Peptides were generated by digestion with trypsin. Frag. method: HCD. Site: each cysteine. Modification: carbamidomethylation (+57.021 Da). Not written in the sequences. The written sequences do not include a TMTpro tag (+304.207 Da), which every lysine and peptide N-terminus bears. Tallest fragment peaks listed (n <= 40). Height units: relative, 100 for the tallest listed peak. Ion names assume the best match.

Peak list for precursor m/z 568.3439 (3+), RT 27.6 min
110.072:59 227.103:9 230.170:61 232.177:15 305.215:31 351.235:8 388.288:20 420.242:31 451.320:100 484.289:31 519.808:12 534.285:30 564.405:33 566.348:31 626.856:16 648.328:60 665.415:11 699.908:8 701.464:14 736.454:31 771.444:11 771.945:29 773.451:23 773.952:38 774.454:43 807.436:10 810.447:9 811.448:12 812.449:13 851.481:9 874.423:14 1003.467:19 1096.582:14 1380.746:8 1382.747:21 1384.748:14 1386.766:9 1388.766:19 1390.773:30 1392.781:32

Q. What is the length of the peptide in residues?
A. A total of 7 residues.

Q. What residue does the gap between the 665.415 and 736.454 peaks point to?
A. The peaks are 71.039 apart, matching alanine (A) with residue mass 71.037.

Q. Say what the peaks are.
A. whole tag (305.215); b1 (420.242); y1 (451.320); b3(2+) (484.289); b4(2+) (519.808); y2 (566.348); b6(2+) (626.856); y3 (665.415); y4 (736.454); y5 (851.481)

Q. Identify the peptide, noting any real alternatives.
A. DKDAVDK
P(correct): 99%

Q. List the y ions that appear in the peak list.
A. y1, y2, y3, y4 and y5.

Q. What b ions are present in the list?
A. b1, b3, b4 and b6.